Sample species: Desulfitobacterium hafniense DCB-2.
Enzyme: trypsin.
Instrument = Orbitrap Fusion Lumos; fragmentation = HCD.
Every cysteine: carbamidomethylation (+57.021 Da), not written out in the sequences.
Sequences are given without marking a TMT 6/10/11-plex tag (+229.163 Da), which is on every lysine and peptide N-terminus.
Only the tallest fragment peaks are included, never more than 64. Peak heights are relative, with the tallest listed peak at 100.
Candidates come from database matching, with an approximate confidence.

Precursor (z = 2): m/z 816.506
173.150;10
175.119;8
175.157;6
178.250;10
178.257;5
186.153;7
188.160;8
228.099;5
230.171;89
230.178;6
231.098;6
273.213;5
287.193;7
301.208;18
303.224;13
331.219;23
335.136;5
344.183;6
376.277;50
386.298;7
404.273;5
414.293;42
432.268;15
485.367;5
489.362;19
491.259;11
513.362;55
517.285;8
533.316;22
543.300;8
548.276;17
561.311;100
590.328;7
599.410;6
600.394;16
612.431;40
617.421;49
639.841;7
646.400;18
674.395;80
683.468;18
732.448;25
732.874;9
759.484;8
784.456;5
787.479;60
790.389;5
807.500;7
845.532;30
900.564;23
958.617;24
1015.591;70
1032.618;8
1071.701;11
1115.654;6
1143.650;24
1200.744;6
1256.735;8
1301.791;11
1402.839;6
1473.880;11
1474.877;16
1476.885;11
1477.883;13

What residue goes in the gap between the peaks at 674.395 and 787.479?
Gap of 113.084 observed, consistent with residue mass 113.084 for leucine or isoleucine (L/I).

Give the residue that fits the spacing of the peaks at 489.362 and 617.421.
Observed difference: 128.059. Matching residue: glutamine (Q). Residue mass: 128.059.

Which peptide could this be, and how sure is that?
1) TTEIILDQIK (99%)

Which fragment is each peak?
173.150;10 [?]
175.119;8 [?]
175.157;6 [?]
178.250;10 [?]
178.257;5 [?]
186.153;7 [?]
188.160;8 [?]
228.099;5 [?]
230.171;89 [whole tag]
230.178;6 [?]
231.098;6 [internal-TE]
273.213;5 [?]
287.193;7 [?]
301.208;18 [?]
303.224;13 [a1]
331.219;23 [b1]
335.136;5 [?]
344.183;6 [internal-TEI]
376.277;50 [y1]
386.298;7 [?]
404.273;5 [a2]
414.293;42 [?]
432.268;15 [b2]
485.367;5 [?]
489.362;19 [y2]
491.259;11 [?]
513.362;55 [?]
517.285;8 [?]
533.316;22 [a3]
543.300;8 [b3-H2O]
548.276;17 [?]
561.311;100 [b3]
590.328;7 [?]
599.410;6 [y3-H2O]
600.394;16 [y3-NH3]
612.431;40 [?]
617.421;49 [y3]
639.841;7 [?]
646.400;18 [a4]
674.395;80 [b4]
683.468;18 [?]
732.448;25 [y4]
732.874;9 [?]
759.484;8 [a5]
784.456;5 [?]
787.479;60 [b5]
790.389;5 [?]
807.500;7 [p-H2O^2+]
845.532;30 [y5]
900.564;23 [b6]
958.617;24 [y6]
1015.591;70 [b7]
1032.618;8 [?]
1071.701;11 [y7]
1115.654;6 [a8]
1143.650;24 [b8]
1200.744;6 [y8]
1256.735;8 [b9]
1301.791;11 [y9]
1402.839;6 [?]
1473.880;11 [?]
1474.877;16 [?]
1476.885;11 [?]
1477.883;13 [?]

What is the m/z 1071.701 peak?
m/z 1071.701: y7, the last 7 residues (IILDQIK), charge 1+.

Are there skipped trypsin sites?
No site was missed.

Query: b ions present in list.
b1, b2, b3, b4, b5, b6, b7, b8 and b9.

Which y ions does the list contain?
y1, y2, y3, y4, y5, y6, y7, y8 and y9.